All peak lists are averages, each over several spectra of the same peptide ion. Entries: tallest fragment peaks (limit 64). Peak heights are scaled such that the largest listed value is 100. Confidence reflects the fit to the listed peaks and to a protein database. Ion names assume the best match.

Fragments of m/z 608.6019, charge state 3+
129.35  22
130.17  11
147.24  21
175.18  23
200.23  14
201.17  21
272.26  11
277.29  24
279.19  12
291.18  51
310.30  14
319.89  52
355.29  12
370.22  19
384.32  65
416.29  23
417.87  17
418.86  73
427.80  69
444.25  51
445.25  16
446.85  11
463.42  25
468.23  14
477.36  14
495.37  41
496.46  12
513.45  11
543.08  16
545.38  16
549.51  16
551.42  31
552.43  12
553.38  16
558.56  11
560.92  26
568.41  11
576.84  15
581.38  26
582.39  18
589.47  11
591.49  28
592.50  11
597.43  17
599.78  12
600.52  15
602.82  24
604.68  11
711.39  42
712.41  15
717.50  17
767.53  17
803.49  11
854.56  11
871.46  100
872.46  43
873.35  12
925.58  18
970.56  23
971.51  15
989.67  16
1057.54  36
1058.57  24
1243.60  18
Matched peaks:
175.18	y1 +R
551.42	y4 +YNV
711.39	y5 +C(+57.02)
871.46	y6 +C(+57.02)
970.56	y7 +V
1057.54	y8 +S
1243.60	y10 +GE
444.25	b4
581.38	b5 +H
291.18	b5^2
319.89	b6^2 +G
384.32	b7^2 +E
854.56	b8 +S
427.80	b8^2
477.36	b9^2 +V
717.50	y12-H2O^2
355.29	b3-H2O
418.86	b8-H2O^2
416.29	a4
553.38	a5
602.82	precursor-H2O^3
445.25	b4 isotope
552.43	y4 isotope
712.41	y5 isotope
872.46	y6 isotope
971.51	y7 isotope
1058.57	y8 isotope
Best hit: RESAHGESVC(+57.02)C(+57.02)YNVR
Match confidence: high
Other contenders: n/a
Calculated monoisotopic mass: 1822.7839 Da

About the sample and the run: The sample is from Zea mays. Fragmentation: HCD. Expect fragment mass errors of up to 0.5 m/z.